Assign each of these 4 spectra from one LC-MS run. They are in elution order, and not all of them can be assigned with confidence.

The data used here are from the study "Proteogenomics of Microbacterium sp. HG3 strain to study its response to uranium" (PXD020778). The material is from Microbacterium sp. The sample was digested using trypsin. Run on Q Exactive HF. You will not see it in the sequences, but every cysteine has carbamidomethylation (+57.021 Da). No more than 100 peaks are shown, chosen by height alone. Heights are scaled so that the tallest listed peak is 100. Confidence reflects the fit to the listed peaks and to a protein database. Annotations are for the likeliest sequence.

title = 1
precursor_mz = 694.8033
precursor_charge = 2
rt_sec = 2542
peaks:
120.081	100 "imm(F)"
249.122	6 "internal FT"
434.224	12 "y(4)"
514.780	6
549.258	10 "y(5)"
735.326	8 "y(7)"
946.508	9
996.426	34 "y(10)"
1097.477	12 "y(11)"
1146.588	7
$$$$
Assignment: GSFTGGFDAN[Deamidated]DTAK
Match probability: 0.90
Next best: none found

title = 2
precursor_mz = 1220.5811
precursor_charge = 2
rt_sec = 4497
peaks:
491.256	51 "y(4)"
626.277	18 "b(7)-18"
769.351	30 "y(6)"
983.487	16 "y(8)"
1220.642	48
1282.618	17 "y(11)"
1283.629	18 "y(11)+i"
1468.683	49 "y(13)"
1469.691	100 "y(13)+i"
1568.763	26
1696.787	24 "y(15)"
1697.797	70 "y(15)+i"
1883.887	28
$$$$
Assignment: EVAEGASVEVGEGELTIYDNTTR as its M+1 isotope
Match probability: 0.90
Next best: none found

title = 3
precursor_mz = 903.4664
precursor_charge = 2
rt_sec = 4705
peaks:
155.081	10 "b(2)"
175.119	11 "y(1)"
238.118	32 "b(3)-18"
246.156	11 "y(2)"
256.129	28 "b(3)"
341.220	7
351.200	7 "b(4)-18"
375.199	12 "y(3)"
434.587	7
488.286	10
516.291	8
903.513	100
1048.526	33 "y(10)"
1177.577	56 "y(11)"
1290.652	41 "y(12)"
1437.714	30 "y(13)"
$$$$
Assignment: PGTLFIESSTIAVDEAR
Match probability: 0.99
Next best: none found

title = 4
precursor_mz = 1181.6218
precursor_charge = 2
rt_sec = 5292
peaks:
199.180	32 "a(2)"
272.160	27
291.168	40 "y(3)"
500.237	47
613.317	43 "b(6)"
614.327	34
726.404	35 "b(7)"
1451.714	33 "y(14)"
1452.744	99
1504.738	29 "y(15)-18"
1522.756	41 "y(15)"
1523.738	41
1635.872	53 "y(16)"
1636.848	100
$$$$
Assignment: IIAEDAILATNTSSLSVEEIGSK as its M+1 isotope
Match probability: 0.55
Next best: none found